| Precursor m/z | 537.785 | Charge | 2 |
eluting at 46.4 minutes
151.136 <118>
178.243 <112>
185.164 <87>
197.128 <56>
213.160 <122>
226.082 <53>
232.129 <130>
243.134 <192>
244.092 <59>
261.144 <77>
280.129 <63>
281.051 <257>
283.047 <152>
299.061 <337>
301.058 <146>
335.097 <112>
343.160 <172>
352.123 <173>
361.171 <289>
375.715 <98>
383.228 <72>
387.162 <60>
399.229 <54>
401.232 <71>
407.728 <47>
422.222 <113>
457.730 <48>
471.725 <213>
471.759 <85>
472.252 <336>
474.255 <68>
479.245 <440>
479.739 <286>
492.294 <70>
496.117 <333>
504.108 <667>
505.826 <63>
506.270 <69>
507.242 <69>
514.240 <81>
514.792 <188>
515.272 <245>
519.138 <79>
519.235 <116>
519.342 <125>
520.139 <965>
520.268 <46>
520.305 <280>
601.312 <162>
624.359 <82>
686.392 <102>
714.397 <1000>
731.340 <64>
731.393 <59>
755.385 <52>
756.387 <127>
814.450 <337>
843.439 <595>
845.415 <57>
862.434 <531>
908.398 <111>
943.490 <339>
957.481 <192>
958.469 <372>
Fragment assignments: b6 = 714.397 | b7 = 843.439 | b8^2 = 479.245 | y3 = 361.171 | b8 = 957.481 | y3-H2O = 343.160 | b5 = 601.312 | y2 = 232.129 | b7^2 = 422.222 | b3 = 401.232 | y4 = 474.255
Best candidate: RIMEAIENV
Assignment confidence: near certain, 99%
Modifications: none; Formula: C45H79N13O15S; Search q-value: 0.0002; Protein match: Pseudouridylate synthase PUS7L (PUS7L, Q9H0K6); Observed mass: 1073.555 Da; Order taken from the database: R1-M3, E4-A5

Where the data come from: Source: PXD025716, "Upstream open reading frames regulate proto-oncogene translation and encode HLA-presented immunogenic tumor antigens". Biological source: Homo sapiens. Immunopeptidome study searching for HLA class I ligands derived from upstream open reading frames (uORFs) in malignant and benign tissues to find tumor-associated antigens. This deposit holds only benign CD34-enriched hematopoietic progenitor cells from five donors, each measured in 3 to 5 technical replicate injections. Conditions of this sample: material: CD34-enriched hematopoietic progenitor cells from mobilized blood; clinical group: benign (no hematological malignancy); extract: HLA class I peptides (W6/32 immunoaffinity); method: nano-LC-MS/MS, Orbitrap Fusion Lumos, CID, positive. Measurement was carried out with no protease digestion. How were the ions fragmented? By CID.